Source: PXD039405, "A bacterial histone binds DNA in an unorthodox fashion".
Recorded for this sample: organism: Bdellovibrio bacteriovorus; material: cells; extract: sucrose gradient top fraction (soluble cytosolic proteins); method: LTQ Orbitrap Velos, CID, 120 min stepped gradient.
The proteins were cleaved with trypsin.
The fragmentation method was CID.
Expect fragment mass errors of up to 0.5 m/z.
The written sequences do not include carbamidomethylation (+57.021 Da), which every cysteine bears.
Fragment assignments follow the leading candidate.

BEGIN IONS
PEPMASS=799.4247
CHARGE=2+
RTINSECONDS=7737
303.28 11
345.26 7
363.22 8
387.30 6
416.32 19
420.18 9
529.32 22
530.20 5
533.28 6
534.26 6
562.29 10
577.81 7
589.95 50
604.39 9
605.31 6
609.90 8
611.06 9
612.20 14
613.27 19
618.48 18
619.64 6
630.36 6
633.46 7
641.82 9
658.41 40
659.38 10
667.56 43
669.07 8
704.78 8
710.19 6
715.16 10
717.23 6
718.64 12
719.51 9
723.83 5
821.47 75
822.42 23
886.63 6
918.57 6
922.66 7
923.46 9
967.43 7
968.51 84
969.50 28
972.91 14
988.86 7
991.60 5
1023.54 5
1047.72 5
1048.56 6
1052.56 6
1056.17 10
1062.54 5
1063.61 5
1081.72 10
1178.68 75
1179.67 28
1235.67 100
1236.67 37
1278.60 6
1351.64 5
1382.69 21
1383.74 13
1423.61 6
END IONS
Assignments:
y10 1235.67
y7 968.51
y9 1178.68
y6 821.47
y9++ 589.95
y5 658.41
y10 13C 1236.67
y9 13C 1179.67
y7 13C 969.50
y6 13C 822.42
y4 529.32
y11 1382.69
y3 416.32
b6-NH3 613.27
y10++ 618.48
y11 13C 1383.74
y2 303.28
y5 13C 659.38
y8 1081.72
b4 420.18
b8-NH3 923.46
b3 363.22
b3-H2O 345.26
b9-NH3 1052.56
b6 630.36
b12 1423.61
b11-NH3 1278.60
y4 13C 530.20
Peptide matches:
- NTFGPIFYELIQR (confidence 99%)
Chemical formula: C76H112N18O20; Calculated monoisotopic mass: 1596.8300 Da; Mass error: +3.0 ppm; Intensity explained: 71%; Bond coverage: 11 of 12; Protein match: 4-hydroxyphenylpyruvate dioxygenase (B9G79_01780, A0A1Z3N4I5); Species: Bdellovibrio bacteriovorus; Neutral mass: 1596.835 Da